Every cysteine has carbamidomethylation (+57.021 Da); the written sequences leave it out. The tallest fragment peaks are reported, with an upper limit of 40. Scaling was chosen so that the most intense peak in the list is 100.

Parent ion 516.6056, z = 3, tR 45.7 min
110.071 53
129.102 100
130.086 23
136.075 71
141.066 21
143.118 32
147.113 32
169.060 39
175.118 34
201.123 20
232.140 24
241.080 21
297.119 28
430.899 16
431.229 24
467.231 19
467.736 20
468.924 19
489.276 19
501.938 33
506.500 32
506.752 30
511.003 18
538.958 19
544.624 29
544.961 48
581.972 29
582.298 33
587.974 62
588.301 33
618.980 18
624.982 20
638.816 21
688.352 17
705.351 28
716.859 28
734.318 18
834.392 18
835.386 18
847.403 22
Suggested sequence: GLSIRSVCWKADR
Certainty: medium, 80%
Measured neutral mass: 1546.795 Da
Assignments:
143.118  a2+
175.118  y1+
430.899  y10+++
431.229  y10+++ M+1
467.736  y7++
489.276  y4+
835.386  y6+

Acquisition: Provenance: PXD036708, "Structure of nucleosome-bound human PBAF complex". Taxon: Homo sapiens. The sample: strain: Expi293F; material: purified recombinant PBAF complex bound to acetylated nucleosome; treatment: DSS cross-linking with ADP-BeF3. enzyme=trypsin. Tandem mass spectra were obtained on Q Exactive by means of HCD fragmentation.